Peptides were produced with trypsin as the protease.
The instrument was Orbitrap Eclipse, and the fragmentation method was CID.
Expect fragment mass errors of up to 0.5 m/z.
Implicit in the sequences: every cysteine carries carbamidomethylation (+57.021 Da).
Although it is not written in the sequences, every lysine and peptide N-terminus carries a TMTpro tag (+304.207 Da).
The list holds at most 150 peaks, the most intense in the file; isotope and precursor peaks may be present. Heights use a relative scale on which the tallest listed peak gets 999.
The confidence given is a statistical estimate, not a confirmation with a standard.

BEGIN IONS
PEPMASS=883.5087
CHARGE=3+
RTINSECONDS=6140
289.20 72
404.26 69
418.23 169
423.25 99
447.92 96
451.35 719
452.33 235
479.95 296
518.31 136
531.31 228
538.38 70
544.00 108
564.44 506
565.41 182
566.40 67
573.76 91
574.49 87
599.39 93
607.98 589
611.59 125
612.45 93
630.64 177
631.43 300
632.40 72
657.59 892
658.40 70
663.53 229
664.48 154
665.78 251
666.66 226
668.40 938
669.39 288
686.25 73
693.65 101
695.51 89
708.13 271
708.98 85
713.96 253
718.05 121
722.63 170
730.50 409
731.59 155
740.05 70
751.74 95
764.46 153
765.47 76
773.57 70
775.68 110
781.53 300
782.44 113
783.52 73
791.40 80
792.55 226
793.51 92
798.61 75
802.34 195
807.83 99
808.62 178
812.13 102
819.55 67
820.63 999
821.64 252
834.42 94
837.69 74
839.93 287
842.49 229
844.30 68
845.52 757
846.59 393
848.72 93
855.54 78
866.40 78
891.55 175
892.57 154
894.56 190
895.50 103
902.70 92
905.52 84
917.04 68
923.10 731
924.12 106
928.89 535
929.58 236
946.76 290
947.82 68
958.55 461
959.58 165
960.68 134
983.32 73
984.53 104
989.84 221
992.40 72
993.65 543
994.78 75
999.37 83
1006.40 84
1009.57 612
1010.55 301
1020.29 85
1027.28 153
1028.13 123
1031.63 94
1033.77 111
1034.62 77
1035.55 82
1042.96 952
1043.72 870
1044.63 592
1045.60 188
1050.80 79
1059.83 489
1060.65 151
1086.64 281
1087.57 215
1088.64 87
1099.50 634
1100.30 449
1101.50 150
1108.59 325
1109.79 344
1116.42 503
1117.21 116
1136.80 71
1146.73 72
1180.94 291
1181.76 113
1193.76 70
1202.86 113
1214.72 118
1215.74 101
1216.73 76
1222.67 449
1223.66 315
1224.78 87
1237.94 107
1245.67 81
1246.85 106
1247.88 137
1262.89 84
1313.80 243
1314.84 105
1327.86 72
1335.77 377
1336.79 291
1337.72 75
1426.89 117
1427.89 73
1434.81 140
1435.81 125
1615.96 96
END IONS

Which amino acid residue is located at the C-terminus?
R, arginine.

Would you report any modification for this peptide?
Negative.

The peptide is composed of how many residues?
20 residues in total.

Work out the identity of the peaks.
820.63 (b12^2+); 668.40 (y5); 845.52 (b5); 1009.57 (y8); 564.44 (y14^3+); 1116.42 (b17^2+); 1059.83 (b16^2+); 958.55 (b6); 1222.67 (y10); 730.50 (b4); 846.59 (b5 isotope); 1335.77 (y11); 1108.59 (y9); 1223.66 (y10 isotope); 1010.55 (y8 isotope); 631.43 (b3); 781.53 (y6); 1336.79 (y11 isotope); 1180.94 (b18^2+); 669.39 (y5 isotope); 1086.64 (b7); 713.96 (b10^2+); 1313.80 (b9); 531.31 (y4); 1087.57 (b7 isotope); 894.56 (y7); 418.23 (y3); 959.58 (b6 isotope); 731.59 (b4 isotope); 764.46 (y6-NH3); 1434.81 (y12); 518.31 (b2); 1435.81 (y12 isotope); 718.05 (y12^2+); 1214.72 (b8); 1426.89 (b10); 782.44 (y6 isotope); 1237.94 (b19^2+); 1314.84 (b9 isotope); 895.50 (y7 isotope); 1215.74 (b8 isotope); 447.92 (y7^2+); 902.70 (y15^2+); 1050.80 (b16-H2O^2+); 765.47 (y6-NH3 isotope); 1427.89 (b10 isotope); 632.40 (b3 isotope); 289.20 (y2); 404.26 (b1)

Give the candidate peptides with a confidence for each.
  VNIVDLQQVINVDLIHIENR 99%

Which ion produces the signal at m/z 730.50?
The ion at m/z 730.50 is b4, corresponding to the first 4 residues (VNIV), charge 1+.